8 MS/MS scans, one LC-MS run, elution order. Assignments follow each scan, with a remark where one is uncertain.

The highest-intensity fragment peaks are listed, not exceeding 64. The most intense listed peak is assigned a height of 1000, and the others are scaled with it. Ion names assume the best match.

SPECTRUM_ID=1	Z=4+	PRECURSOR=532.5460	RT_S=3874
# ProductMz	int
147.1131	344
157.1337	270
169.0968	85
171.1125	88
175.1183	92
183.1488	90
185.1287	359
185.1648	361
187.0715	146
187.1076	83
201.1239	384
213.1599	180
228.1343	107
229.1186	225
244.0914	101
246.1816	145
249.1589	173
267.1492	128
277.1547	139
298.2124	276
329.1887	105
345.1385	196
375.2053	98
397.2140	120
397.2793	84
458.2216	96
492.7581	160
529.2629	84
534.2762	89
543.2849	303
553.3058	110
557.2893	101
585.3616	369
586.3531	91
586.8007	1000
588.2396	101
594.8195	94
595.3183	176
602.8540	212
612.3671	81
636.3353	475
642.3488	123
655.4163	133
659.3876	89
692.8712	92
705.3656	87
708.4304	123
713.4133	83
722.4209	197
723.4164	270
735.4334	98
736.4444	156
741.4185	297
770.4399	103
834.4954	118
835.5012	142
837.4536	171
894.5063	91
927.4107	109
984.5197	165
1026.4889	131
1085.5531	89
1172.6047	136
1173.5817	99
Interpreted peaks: y1 = 147.1131, y2 = 246.1816, y5 = 585.3616, y6 = 722.4209, y7 = 837.4536, y8 = 984.5197, y8 2+ = 492.7581, y9 = 1085.5531, y9 2+ = 543.2849, y10 = 1172.6047, y10 2+ = 586.8007, y11 2+ = 636.3353, y12 2+ = 692.8712, b2 = 185.1287, b3 = 298.2124, b4 = 397.2793, b7 = 612.3671, b8 = 741.4185, y9-H2O 2+ = 534.2762, b8-H2O = 723.4164, a2 = 157.1337, internal-VS-H2O = 169.0968, internal-LV-CO = 185.1648, internal-GE = 187.0715, internal-VS = 187.1076, internal-VT = 201.1239, internal-LV = 213.1599, internal-GGE = 244.0914, internal-TGGE = 345.1385
Candidates:
1. LALVTGGEIVSTFDHPELVK selected as M+2 0.99

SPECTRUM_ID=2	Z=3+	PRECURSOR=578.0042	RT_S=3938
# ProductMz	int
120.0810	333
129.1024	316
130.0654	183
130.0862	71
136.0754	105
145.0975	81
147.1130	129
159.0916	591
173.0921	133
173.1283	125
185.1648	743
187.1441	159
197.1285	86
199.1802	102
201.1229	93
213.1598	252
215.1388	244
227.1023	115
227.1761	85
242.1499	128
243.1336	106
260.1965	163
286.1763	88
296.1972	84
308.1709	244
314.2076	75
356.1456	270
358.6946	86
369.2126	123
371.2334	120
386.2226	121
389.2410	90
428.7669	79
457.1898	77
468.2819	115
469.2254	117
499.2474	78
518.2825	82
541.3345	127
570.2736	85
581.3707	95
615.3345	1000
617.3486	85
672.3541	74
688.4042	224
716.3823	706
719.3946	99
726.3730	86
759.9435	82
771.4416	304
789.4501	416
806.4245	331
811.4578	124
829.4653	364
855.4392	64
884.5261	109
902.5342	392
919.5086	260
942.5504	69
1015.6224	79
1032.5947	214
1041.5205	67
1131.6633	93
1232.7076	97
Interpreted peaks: y1 = 147.1130, y2 = 260.1965, y3 = 389.2410, y4 = 518.2825, y5 = 615.3345, y5 2+ = 308.1709, y6 = 716.3823, y6 2+ = 358.6946, y7 = 829.4653, y8 = 942.5504, b5 = 541.3345, b6 = 688.4042, b7 = 789.4501, b8 = 902.5342, b9 = 1015.6224, y1-H2O = 129.1024, y1-NH3 = 130.0862, y7-H2O = 811.4578, b7-H2O = 771.4416, b7-H2O 2+ = 386.2226, b8-H2O = 884.5261, internal-TL-CO = 187.1441, internal-TL-H2O = 197.1285, internal-LL-CO = 199.1802, internal-TL = 215.1388, internal-PE = 227.1023, internal-LL = 227.1761, internal-LE = 243.1336, internal-PEE = 356.1456, internal-TPEE = 457.1898, internal-PEEL = 469.2254, Imm-F = 120.0810
Candidates:
1. KLELGFTLLTPEELK selected as M+1 0.99

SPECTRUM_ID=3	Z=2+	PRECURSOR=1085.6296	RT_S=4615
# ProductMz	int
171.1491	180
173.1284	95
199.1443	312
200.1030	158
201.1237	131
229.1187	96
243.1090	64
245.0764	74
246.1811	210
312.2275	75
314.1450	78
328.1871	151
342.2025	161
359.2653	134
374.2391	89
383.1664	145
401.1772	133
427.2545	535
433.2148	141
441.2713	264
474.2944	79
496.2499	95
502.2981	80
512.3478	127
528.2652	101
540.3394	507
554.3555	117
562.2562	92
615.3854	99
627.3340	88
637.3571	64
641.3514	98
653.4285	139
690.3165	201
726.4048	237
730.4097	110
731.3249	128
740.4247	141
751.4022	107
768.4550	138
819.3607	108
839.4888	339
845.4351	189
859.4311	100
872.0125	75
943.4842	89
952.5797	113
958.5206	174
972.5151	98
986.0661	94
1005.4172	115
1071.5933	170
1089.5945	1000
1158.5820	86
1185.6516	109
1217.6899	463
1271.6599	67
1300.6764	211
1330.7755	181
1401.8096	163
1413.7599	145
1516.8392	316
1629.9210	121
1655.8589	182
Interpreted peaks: y2 = 246.1811, y3 = 359.2653, y4 = 474.2944, y5 = 637.3571, y6 = 751.4022, y10 = 1089.5945, y11 = 1217.6899, y12 = 1330.7755, y13 = 1401.8096, y14 = 1516.8392, y15 = 1629.9210, y16 2+ = 872.0125, y18 2+ = 986.0661, b2 = 199.1443, b3 = 312.2275, b4 = 427.2545, b5 = 540.3394, b6 = 653.4285, b7 = 768.4550, b8 = 839.4888, b9 = 952.5797, y10-H2O = 1071.5933, a2 = 171.1491, a5 = 512.3478, internal-ID-CO = 201.1237, internal-ID = 229.1187, internal-VID = 328.1871, internal-IDL = 342.2025, internal-VIDL = 441.2713
Candidates:
1. VVIDLIDAIKPGAINYDLVK selected as M+1 0.99

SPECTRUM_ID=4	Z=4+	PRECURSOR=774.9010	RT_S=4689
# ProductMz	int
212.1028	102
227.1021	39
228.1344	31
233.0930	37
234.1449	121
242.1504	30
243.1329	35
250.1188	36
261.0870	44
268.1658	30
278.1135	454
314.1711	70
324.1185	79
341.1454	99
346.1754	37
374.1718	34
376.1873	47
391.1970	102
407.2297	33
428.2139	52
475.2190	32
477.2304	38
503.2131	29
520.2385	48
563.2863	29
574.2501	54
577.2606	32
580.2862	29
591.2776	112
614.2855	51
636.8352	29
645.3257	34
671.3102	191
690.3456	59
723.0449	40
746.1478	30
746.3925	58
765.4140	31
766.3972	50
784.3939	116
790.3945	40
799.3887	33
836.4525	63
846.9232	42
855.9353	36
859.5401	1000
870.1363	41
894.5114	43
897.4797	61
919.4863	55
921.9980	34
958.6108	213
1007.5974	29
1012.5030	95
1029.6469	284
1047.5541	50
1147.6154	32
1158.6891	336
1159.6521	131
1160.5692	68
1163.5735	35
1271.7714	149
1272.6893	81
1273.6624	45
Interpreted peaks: y2 = 234.1449, y4 = 477.2304, y5 = 614.2855, y6 = 671.3102, y7 = 784.3939, y8 = 897.4797, y9 = 1012.5030, y10 2+ = 580.2862, y11 2+ = 636.8352, y17 2+ = 921.9980, y20 2+ = 1047.5541, y22 2+ = 1147.6154, y22 3+ = 765.4140, y25 3+ = 836.4525, y26 3+ = 870.1363, b2 = 212.1028, b3 = 341.1454, b17 2+ = 799.3887, b18 2+ = 855.9353, y7-H2O = 766.3972, b3-NH3 = 324.1185, b18-H2O 2+ = 846.9232, internal-LGG = 228.1344, internal-PEF = 374.1718, internal-LFD = 376.1873, internal-PEFT = 475.2190
Candidates:
1. NPEFTGGVSLGGHSLGSLILFDLLGHQDSK selected as M+1 0.99

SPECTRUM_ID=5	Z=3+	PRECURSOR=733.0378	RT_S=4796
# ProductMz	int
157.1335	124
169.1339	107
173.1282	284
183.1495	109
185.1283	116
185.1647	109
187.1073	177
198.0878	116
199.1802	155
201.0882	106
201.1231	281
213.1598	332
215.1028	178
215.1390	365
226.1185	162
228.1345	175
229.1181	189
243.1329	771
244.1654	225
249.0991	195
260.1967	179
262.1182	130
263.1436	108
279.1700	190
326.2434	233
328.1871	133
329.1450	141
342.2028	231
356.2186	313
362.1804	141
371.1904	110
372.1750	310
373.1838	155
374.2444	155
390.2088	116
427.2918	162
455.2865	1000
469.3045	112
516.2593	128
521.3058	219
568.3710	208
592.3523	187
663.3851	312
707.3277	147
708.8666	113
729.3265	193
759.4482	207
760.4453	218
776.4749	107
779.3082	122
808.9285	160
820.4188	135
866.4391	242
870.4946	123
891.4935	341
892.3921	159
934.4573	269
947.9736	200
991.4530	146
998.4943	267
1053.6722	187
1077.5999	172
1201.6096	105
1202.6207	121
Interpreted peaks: y2 = 260.1967, y3 = 374.2444, y4 = 521.3058, y5 = 592.3523, y6 = 663.3851, y7 = 776.4749, y8 = 891.4935, y10 = 1077.5999, b2 = 243.1329, b3 = 372.1750, b6 = 729.3265, b7 = 892.3921, b8 = 991.4530, y7-NH3 = 759.4482, a2 = 215.1390, internal-VDI = 328.1871, internal-DIAA = 371.1904, y7-NH3 isotope = 760.4453
Candidates:
1. LEEIEDYVQSVDIAAFNKI selected as M+1 0.80
2. LEEIEDYVQ[+0.9840]SVDIAAFNKI 0.15
Deamidation and a 13C precursor both add about 1 Da.

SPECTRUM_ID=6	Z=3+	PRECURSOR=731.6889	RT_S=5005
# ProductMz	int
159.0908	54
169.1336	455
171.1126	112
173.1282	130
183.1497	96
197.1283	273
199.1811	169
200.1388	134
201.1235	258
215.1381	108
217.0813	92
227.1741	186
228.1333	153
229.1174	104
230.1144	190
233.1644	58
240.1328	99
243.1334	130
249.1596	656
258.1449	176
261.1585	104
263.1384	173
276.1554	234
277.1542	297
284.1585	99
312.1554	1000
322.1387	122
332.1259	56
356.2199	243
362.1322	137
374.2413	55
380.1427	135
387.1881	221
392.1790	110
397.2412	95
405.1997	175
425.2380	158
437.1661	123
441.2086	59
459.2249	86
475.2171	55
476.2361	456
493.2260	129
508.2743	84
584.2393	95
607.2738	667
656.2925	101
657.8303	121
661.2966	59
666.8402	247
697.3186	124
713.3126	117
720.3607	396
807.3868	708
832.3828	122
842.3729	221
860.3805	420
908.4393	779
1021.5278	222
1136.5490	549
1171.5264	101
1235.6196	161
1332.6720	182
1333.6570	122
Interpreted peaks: y2 = 276.1554, y3 = 405.1997, y4 = 476.2361, y5 = 607.2738, y6 = 720.3607, y7 = 807.3868, y8 = 908.4393, y9 = 1021.5278, y10 = 1136.5490, y11 = 1235.6196, y12 = 1332.6720, y12 2+ = 666.8402, b2 = 277.1542, b3 = 392.1790, b4 = 493.2260, b5 = 656.2925, b6 = 713.3126, b7 = 860.3805, b10 = 1171.5264, y2-H2O = 258.1449, y3-H2O = 387.1881, y12-H2O 2+ = 657.8303, b4-H2O = 475.2171, b7-H2O = 842.3729, a2 = 249.1596, a7 = 832.3828, internal-PV-CO = 169.1336, internal-SL-CO = 173.1282, internal-PV = 197.1283, internal-SL = 201.1235, internal-LT = 215.1381, internal-DT = 217.0813, internal-DL = 229.1174, internal-PVD = 312.1554, internal-TYG = 322.1387, internal-MAE = 332.1259, internal-YDT-H2O = 362.1322, internal-YDT = 380.1427, internal-PVDL = 425.2380, internal-DTYG = 437.1661, internal-FPVD = 459.2249
Candidates:
1. LYDTYGFPVDLTSLMAEEK selected as M+1 0.99

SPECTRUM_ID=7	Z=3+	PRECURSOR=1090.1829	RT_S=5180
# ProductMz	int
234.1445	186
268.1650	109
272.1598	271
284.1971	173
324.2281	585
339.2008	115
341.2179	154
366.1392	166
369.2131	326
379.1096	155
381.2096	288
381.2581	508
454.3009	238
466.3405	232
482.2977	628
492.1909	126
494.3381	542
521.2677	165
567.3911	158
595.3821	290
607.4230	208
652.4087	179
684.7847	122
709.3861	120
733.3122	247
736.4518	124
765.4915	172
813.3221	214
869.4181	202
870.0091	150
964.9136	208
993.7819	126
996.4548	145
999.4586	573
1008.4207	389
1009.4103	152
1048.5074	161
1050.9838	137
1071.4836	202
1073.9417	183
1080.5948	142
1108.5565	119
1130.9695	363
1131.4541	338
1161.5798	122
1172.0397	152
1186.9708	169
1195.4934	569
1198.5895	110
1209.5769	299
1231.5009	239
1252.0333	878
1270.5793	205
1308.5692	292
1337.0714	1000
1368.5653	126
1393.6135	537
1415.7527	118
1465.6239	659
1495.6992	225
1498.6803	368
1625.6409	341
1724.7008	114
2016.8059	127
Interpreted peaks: y2 = 234.1445, y3 = 381.2096, y6 = 709.3861, y7 = 869.4181, y9 = 1071.4836, y10 = 1231.5009, y11 = 1368.5653, y11 2+ = 684.7847, y12 = 1465.6239, y12 2+ = 733.3122, y13 = 1625.6409, y13 2+ = 813.3221, y14 = 1724.7008, y16 2+ = 964.9136, y17 2+ = 1008.4207, y18 2+ = 1073.9417, y19 2+ = 1130.9695, y20 2+ = 1195.4934, y21 2+ = 1252.0333, y22 2+ = 1308.5692, y23 2+ = 1337.0714, y24 2+ = 1393.6135, y26 2+ = 1498.6803, y26 3+ = 999.4586, b3 = 272.1598, b4 = 369.2131, b5 = 482.2977, b6 = 595.3821, b7 = 652.4087, b8 = 765.4915, y20-NH3 2+ = 1186.9708, a4 = 341.2179, a5 = 454.3009, internal-GIP = 268.1650, internal-IIG = 284.1971, internal-IPI = 324.2281
Candidates:
1. TGIPIIGIIENMSGFVC[+57.0215]PHC[+57.0215]SDC[+57.0215]TNIFSK selected as M+1 0.99

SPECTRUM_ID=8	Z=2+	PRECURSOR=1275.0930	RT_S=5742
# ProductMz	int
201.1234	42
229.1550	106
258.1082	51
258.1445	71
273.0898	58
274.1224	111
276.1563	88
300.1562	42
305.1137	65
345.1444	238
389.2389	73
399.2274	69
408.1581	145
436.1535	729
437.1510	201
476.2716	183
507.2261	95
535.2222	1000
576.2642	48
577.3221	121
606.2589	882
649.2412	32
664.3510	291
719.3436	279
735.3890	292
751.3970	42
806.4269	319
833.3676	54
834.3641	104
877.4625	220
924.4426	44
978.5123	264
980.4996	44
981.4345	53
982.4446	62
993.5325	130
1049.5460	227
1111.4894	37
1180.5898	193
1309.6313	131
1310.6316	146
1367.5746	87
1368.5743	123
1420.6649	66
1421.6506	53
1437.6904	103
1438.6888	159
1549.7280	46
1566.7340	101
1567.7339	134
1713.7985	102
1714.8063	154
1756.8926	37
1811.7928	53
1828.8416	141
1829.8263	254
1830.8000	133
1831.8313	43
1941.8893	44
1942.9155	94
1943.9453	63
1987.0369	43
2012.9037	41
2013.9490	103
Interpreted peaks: y2 = 276.1563, y3 = 389.2389, y4 = 476.2716, y5 = 577.3221, y6 = 664.3510, y7 = 735.3890, y8 = 806.4269, y9 = 877.4625, y10 = 978.5123, y11 = 1049.5460, y12 = 1180.5898, y13 = 1309.6313, y14 = 1438.6888, y15 = 1567.7339, y16 = 1714.8063, y17 = 1829.8263, y18 = 1942.9155, y19 = 2013.9490, b2 = 274.1224, y2-H2O = 258.1445, y14-H2O = 1420.6649, y14-NH3 = 1421.6506, y15-H2O = 1549.7280, y17-H2O = 1811.7928, internal-ALD = 300.1562, internal-VALD = 399.2274, y13 isotope = 1310.6316
Candidates:
1. LC[+57.0215]YVALDFEQ[+0.9840]EMATAAASTSLEK 0.75
2. LC[+57.0215]YVALDFEQEMATAAASTSLEK selected as M+1 0.10
Deamidation and a 13C precursor both add about 1 Da.

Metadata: Organism: Psylliodes chrysocephalus. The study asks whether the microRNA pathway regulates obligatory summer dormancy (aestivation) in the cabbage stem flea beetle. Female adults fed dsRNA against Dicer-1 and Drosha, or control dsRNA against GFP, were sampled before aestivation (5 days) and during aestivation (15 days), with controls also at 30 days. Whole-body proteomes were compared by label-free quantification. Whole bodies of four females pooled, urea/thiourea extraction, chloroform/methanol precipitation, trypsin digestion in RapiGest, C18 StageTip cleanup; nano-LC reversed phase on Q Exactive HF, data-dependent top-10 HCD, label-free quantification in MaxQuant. The sample: material: whole body, adult females (pool of 4). Protease for the digest: trypsin. Note that fragmentation was by HCD.